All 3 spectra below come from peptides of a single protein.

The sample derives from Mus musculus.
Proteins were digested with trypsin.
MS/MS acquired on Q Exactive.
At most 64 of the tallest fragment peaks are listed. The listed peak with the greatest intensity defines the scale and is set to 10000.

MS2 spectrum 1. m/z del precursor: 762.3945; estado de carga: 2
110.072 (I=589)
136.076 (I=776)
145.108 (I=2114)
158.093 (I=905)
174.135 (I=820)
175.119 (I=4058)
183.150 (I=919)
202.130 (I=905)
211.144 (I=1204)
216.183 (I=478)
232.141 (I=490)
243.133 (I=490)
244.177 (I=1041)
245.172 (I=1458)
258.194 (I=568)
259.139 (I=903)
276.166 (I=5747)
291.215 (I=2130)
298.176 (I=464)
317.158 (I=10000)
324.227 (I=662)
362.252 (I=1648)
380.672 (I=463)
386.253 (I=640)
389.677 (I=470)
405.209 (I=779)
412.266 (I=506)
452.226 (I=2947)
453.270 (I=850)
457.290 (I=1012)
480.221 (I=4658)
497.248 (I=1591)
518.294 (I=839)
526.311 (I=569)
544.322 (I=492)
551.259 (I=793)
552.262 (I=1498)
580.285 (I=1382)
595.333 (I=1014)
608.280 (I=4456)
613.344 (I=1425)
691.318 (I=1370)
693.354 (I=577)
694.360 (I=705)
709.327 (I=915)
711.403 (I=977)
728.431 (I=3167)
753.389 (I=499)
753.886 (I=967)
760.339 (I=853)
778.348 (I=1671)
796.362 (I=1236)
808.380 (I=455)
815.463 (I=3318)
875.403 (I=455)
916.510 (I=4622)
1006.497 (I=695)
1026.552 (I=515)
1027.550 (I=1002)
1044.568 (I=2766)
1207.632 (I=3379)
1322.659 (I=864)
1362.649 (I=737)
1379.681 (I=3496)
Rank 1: (+144.10)-GDYQTSPLLETR (prob. 99%)
Interpreted peaks: 136.076 [imm Y] | 145.108 [whole tag] | 158.093 [y1-NH3] | 174.135 [a1] | 175.119 [y1] | 183.150 [internal-PL-CO] | 202.130 [b1] | 211.144 [internal-PL] | 243.133 [internal-LE] | 259.139 [y2-NH3] | 276.166 [y2] | 298.176 [internal-SPL] | 317.158 [b2] | 324.227 [internal-PLL] | 405.209 [y3] | 452.226 [a3] | 453.270 [internal-PLLE] | 480.221 [b3] | 518.294 [y4] | 580.285 [a4] | 608.280 [b4] | 691.318 [b5-H2O] | 709.327 [b5] | 711.403 [y6-NH3] | 728.431 [y6] | 753.389 [parent-H2O^2] | 753.886 [parent-NH3^2] | 778.348 [b6-H2O] | 796.362 [b6] | 815.463 [y7] | 875.403 [b7-H2O] | 916.510 [y8] | 1006.497 [b8] | 1026.552 [y9-H2O] | 1027.550 [y9-NH3] | 1044.568 [y9] | 1207.632 [y10] | 1322.659 [y11]

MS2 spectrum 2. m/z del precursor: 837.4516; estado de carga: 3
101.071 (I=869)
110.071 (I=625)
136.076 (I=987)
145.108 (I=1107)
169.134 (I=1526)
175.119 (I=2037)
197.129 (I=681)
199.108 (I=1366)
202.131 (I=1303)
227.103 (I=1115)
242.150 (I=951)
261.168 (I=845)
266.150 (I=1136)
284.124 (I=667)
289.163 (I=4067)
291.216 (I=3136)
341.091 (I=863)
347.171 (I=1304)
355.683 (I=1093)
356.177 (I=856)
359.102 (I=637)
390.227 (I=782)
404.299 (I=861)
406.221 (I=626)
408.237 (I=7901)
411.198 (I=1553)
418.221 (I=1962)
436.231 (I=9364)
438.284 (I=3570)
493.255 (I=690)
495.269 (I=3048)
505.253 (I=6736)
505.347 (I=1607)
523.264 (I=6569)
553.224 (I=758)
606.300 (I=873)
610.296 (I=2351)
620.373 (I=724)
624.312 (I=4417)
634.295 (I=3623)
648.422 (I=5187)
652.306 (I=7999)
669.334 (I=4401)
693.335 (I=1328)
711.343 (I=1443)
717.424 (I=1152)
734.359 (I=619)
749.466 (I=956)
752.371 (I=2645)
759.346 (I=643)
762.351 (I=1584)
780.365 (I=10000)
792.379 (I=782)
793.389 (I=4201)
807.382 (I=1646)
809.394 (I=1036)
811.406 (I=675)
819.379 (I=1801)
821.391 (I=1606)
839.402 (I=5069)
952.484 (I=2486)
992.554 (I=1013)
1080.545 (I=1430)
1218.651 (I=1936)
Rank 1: (+144.10)-YSTNTQIQVLPEGGETPIFK(+144.10) (prob. 99%)
Interpreted peaks: 101.071 [imm Q] | 136.076 [imm Y] | 145.108 [whole tag] | 284.124 [internal-PEG] | 291.216 [y1] | 438.284 [y2] | 610.296 [b4] | 648.422 [y4] | 693.335 [b5-H2O] | 711.343 [b5] | 749.466 [y5] | 811.406 [a6] | 821.391 [b6-H2O] | 839.402 [b6] | 952.484 [b7] | 992.554 [y8] | 1080.545 [b8] | 1218.651 [y10]

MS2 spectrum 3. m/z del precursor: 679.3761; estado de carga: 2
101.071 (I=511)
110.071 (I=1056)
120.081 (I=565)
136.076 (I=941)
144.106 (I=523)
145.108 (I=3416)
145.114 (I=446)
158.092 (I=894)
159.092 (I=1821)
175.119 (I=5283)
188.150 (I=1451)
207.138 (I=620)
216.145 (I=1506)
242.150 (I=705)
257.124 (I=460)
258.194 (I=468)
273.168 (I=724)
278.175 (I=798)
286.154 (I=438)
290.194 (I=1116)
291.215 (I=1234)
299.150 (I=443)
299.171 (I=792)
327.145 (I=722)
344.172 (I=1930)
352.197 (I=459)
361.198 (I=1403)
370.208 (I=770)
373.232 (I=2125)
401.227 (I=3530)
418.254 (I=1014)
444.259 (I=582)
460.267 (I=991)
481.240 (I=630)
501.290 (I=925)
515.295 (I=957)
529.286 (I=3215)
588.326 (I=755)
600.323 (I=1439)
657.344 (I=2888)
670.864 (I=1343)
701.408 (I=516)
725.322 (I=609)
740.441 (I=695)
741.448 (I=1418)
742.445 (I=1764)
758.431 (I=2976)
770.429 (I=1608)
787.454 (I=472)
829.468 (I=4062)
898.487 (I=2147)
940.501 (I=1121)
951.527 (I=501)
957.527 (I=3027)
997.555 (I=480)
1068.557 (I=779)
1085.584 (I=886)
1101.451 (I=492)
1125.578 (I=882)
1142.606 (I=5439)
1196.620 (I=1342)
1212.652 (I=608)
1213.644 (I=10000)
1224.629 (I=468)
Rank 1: (+144.10)-AGQQAGLQVWR (prob. 99%)
Interpreted peaks: 101.071 [imm Q] | 145.108 [whole tag] | 158.092 [y1-NH3] | 159.092 [imm W] | 175.119 [y1] | 188.150 [a1] | 216.145 [b1] | 242.150 [internal-LQ] | 257.124 [internal-QQ] | 273.168 [b2] | 286.154 [internal-VW] | 299.171 [internal-GLQ] | 344.172 [y2-NH3] | 361.198 [y2] | 370.208 [internal-QAGL] | 373.232 [a3] | 401.227 [b3] | 460.267 [y3] | 501.290 [a4] | 529.286 [b4] | 588.326 [y4] | 600.323 [b5] | 657.344 [b6] | 670.864 [parent-NH3^2] | 701.408 [y5] | 758.431 [y6] | 770.429 [b7] | 829.468 [y7] | 898.487 [b8] | 940.501 [y8-NH3] | 957.527 [y8] | 997.555 [b9] | 1068.557 [y9-NH3] | 1085.584 [y9] | 1125.578 [y10-NH3] | 1142.606 [y10]

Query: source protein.
Scinderin (Scin, Q60604).

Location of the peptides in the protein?
AGQQAGLQVWR (13-23), YSTNTQIQVLPEGGETPIFK (322-341), GDYQTSPLLETR (597-608).

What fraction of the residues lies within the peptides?
43 of the 715 residues, or 6%.